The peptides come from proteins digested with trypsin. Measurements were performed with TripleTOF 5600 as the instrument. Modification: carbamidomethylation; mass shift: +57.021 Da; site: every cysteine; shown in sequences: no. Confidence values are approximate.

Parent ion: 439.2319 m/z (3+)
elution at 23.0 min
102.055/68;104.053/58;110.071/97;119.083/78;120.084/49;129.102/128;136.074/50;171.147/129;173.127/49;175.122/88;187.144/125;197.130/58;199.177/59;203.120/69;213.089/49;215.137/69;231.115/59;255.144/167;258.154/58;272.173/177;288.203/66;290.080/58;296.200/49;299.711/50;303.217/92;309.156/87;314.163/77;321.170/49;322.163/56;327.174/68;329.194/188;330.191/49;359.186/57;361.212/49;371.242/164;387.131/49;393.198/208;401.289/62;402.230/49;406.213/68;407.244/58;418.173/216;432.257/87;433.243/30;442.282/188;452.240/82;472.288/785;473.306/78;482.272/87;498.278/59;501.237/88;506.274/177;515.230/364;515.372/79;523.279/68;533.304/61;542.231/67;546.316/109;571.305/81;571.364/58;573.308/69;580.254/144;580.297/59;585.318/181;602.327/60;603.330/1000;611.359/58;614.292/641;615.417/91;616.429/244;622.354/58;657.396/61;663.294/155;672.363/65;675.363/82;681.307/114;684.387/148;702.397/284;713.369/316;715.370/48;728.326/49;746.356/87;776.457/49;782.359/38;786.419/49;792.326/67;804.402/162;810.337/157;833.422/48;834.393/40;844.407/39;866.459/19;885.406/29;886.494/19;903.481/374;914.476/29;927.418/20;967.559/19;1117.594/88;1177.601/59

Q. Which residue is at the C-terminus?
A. It is arginine (R).

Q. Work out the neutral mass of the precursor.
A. That works out to 1314.674 Da: (m/z − 1.00728) × 3.

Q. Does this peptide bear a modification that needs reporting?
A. Modifications to report: none.

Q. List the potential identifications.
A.
  KCEPVVMTVPR	99%

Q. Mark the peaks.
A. [(102.055, "immonium E"), (104.053, "immonium M"), (175.122, "y1"), (197.130, "internal PV"), (203.120, "internal VM-CO"), (231.115, "internal VM"), (255.144, "y2-NH3"), (272.173, "y2"), (290.080, "internal CE"), (296.200, "internal PVV"), (371.242, "y3"), (387.131, "internal CEP"), (418.173, "b3"), (472.288, "y4"), (515.230, "b4"), (585.318, "y5-H2O"), (603.330, "y5"), (614.292, "b5"), (684.387, "y6-H2O"), (702.397, "y6"), (713.369, "b6"), (844.407, "b7")]

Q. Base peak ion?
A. The peak at m/z 603.330 is y5: the last 5 residues (MTVPR), charge 1+.

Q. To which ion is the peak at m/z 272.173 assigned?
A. Ion: y2. m/z: 272.173. Corresponds to the last 2 residues (PR), charge 1+.